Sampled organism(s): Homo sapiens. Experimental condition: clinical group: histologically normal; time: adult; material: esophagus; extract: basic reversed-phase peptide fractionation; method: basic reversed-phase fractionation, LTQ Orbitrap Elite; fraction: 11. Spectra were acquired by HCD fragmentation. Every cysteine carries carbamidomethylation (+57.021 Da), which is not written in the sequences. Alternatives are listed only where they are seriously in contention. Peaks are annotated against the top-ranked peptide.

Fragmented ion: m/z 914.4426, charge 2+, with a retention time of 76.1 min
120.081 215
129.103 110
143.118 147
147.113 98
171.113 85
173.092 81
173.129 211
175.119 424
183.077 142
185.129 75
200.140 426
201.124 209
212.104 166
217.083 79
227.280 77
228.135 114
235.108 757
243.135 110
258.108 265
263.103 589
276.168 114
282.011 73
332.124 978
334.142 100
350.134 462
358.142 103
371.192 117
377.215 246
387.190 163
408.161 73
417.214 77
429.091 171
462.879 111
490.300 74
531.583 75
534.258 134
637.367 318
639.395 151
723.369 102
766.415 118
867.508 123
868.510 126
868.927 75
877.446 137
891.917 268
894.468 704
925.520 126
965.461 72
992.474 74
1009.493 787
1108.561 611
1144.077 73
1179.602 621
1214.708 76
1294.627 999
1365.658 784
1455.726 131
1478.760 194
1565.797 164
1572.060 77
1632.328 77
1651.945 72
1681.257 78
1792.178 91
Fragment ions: y1 175.119, y2 276.168, y3 377.215, y4 490.300, y5 637.367, y6 766.415, y7 894.468, y8 1009.493, y9 1108.561, y10 1179.602, y11 1294.627, y12 1365.658, y13 1478.760, y14 1565.797, b2 263.103, b3 350.134, b5 534.258, y7-NH3 877.446, y8-NH3 992.474, b3-H2O 332.124, a2 235.108, internal AV-CO 143.118, internal AV 171.113, internal SL-CO 173.129, internal LA 185.129, internal SL 201.124, internal QE 258.108, internal LADA 371.192, internal SLAD 387.190, F immonium 120.081
What it could be:
1. DFSLADAVN(deam)QEFLTTR	0.99
Modifications: deamidation on N9; Molecular formula: C80H122N20O29; Mass error: +1.1 ppm; Intensity explained: 73%; Cleavages seen: 14 of 15; Order not shown by the fragments: D1-F2